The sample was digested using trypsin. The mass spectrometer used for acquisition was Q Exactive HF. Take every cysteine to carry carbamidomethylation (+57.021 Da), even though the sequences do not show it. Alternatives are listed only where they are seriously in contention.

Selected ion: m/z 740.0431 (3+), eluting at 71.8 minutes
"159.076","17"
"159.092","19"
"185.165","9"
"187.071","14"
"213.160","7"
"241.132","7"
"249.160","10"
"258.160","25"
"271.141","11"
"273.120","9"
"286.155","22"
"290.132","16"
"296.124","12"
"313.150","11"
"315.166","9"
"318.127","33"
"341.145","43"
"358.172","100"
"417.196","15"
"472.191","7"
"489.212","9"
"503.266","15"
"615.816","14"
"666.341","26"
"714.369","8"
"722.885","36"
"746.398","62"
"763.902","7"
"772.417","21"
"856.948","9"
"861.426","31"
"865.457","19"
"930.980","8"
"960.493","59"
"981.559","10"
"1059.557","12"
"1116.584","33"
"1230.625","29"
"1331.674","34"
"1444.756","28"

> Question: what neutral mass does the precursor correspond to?
2217.107 Da, i.e. (m/z − 1.00728) × 3.

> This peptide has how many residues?
Residue count: 19.

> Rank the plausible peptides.
DAK(+43.01)MWVLTNGVVDSRPCVK - fairly high, 90%

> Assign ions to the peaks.
a2 at 159.076; imm W at 159.092; internal-VL-CO at 185.165; b2 at 187.071; internal-VL at 213.160; internal-WV-CO at 258.160; internal-NGV at 271.141; internal-TNG at 273.120; internal-WV at 286.155; internal-MW-CO at 290.132; internal-MW at 318.127; b3-NH3 at 341.145; b3 at 358.172; internal-MWV at 417.196; b4-NH3 at 472.191; b4 at 489.212; y4 at 503.266; y11 2+ at 615.816; y12 2+ at 666.341; y13-NH3 2+ at 714.369; y13 2+ at 722.885; y6 at 746.398; y14-NH3 2+ at 763.902; y14 2+ at 772.417; y15-NH3 2+ at 856.948; y7 at 861.426; y15 2+ at 865.457; y16 2+ at 930.980; y8 at 960.493; y9 at 1059.557; y10 at 1116.584; y11 at 1230.625; y12 at 1331.674; y13 at 1444.756

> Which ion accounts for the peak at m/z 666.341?
The peak at m/z 666.341 is assigned to y12 2+, which represents the last 12 residues (TNGVVDSRPCVK), charge 2+.